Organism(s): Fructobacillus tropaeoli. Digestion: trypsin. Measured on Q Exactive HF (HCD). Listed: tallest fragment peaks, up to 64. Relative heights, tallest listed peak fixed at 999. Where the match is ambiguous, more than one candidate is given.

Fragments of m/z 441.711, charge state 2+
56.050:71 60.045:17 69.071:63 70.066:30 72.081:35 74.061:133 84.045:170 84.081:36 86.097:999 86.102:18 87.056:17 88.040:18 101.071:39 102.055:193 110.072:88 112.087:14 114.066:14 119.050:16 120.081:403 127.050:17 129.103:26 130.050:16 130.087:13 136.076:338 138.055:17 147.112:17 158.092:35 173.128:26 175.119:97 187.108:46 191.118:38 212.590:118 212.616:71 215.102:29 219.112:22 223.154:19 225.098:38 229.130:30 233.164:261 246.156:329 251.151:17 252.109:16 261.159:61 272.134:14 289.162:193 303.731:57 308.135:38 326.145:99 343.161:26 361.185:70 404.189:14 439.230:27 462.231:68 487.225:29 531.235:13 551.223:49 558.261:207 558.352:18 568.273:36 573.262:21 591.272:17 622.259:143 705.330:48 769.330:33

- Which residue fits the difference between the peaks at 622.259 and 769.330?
  The observed gap, 147.071, agrees with the residue mass of phenylalanine (F), 147.068.

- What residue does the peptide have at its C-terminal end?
  Arginine (R).

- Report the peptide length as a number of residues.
  Peptide length = 7 residues.

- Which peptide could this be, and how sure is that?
  IFAM[Oxidation]DNR [99%]

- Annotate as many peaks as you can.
  L/I immonium	86.097
N immonium	87.056
D immonium	88.040
R-NH3 immonium	112.087
F immonium	120.081
y1-NH3+	158.092
y1+	175.119
internal FA-CO	191.118
internal FA	219.112
a2+	233.164
b2+	261.159
y2-NH3+	272.134
y2+	289.162
y3+	404.189
y4-CH4SO+	487.225
y4+	551.223
y5-CH4SO+	558.261
y5+	622.259
y6-CH4SO+	705.330
y6+	769.330